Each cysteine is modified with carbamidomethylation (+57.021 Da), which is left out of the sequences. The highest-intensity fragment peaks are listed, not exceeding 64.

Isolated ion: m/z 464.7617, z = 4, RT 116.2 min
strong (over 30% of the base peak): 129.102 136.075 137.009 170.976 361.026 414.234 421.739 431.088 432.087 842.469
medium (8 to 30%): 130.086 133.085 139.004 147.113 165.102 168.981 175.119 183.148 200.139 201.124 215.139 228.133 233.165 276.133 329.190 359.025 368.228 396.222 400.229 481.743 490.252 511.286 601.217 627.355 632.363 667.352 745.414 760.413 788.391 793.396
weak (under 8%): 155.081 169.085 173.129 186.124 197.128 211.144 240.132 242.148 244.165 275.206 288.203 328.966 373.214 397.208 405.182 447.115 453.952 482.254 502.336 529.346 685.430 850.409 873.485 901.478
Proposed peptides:
1. KGLDPYNILPPKGASGTK	fairly high
Modifications: none | Molecular formula: C84H138N22O25 | Calculated monoisotopic mass: 1855.0203 Da | Precursor mass error: -1.4 ppm | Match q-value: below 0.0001
Ions assigned:
- 129.102: y_1-H2O
- 130.086: y_1-NH3
- 136.075: immonium Y
- 147.113: y_1
- 186.124: b_2
- 373.214: y_8++
- 396.222: b_4-H2O
- 397.208: b_4-NH3
- 414.234: b_4
- 421.739: y_9++
- 511.286: b_5
- 745.414: y_8
- 788.391: b_7
- 842.469: y_9
- 873.485: a_8
- 901.478: b_8

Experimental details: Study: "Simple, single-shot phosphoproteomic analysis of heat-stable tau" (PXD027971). Species in the dataset: Macaca mulatta and Rattus norvegicus. Proteolytic enzyme: trypsin. Instrument | Q Exactive.